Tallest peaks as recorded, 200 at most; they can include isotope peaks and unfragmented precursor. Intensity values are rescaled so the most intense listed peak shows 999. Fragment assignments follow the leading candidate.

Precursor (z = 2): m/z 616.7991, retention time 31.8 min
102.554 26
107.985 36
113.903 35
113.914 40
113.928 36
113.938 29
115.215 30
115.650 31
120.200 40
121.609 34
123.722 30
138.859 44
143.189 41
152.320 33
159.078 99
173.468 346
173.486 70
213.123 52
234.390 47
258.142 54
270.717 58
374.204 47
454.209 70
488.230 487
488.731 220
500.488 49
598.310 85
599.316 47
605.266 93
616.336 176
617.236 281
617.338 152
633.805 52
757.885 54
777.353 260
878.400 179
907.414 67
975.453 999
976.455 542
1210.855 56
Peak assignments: y4 (605.266) | y6 (777.353) | y7 (878.400) | y8 (975.453) | y8²⁺ (488.230) | b2 (159.078) | b3 (258.142) | y8²⁺ M+1 (488.731) | y8 M+1 (976.455)
Top candidate: SAVPTTAWEDR (99%)
Modifications: none | Chemical formula: C53H81N15O19 | Calculated mass: 1231.5833 Da | Matched intensity: 57% | Bonds covered: 5 of 10 | Protein match: RNA polymerase II degradation factor 1 (def1, B6K1K5) | Residues: 433-443 | Organism: Schizosaccharomyces japonicus | Measured neutral mass: 1231.584 Da | Residues whose order the peaks leave open: S1-A2, T6-A7, W8-R11

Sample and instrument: Origin (species): Schizosaccharomyces japonicus. The proteins underwent trypsin digestion. Measured on Orbitrap Fusion (HCD).